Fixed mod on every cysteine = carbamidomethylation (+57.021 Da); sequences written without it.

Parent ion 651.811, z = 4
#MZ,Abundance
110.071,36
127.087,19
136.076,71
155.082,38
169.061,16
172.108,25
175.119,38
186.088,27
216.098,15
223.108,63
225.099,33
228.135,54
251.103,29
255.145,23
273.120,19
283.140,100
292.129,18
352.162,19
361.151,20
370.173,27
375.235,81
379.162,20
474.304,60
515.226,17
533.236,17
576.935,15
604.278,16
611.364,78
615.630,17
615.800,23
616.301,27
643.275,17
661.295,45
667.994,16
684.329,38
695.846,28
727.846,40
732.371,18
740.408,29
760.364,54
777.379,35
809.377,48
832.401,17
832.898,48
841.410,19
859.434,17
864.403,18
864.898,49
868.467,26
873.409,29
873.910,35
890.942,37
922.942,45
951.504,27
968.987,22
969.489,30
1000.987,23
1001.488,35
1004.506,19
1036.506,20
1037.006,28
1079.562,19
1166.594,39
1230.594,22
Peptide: PGQSYAGVVQYSHSQM(+15.99)QEHVSLR
How sure: confident
Other possibilities: none
Modified residues: oxidation on M16; Molecular formula: C111H170N34O37S; Calculated mass: 2603.2187 Da; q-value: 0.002; Termini: one end was not made by the enzyme
Ion assignments: y1+ = 175.119, y3+ = 375.235, y4+ = 474.304, y5+ = 611.364, y6+ = 740.408, y7+ = 868.467, y10+ = 1230.594, y10++ = 615.800, y11++ = 684.329, y12++ = 727.846, y13++ = 809.377, y14++ = 873.409, y15++ = 922.942, y15+++ = 615.630, y17++ = 1000.987, y18++ = 1036.506, b2+ = 155.082, b3+ = 283.140, b4+ = 370.173, b5+ = 533.236, b6+ = 604.278, b7+ = 661.295, b8+ = 760.364, b9+ = 859.434, y8-CH4SO+ = 951.504, y9-CH4SO+ = 1079.562, y10-CH4SO+ = 1166.594, y12-CH4SO++ = 695.846, y13-CH4SO++ = 777.379, y14-CH4SO++ = 841.410, y14-H2O++ = 864.403, y14-NH3++ = 864.898, y15-CH4SO++ = 890.942, y17-CH4SO++ = 968.987, y18-CH4SO++ = 1004.506, b4-H2O+ = 352.162, b5-H2O+ = 515.226, b10-H2O+ = 969.489, a2+ = 127.087, a3+ = 255.145, a8+ = 732.371, GQ internal = 186.088, QS internal = 216.098, SY-CO internal = 223.108, SH internal = 225.099, VQ internal = 228.135, SY internal = 251.103, GQS internal = 273.120, QY internal = 292.129, QSY-H2O internal = 361.151, QSY internal = 379.162, immonium H = 110.071, immonium Y = 136.076, y10++ M+1 = 616.301, y14++ M+1 = 873.910, y17++ M+1 = 1001.488, y18++ M+1 = 1037.006

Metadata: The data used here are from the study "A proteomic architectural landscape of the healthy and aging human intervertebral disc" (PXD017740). Taxonomy: Homo sapiens. Enzyme used for proteolysis: trypsin. These are HCD spectra acquired on Orbitrap Fusion Lumos.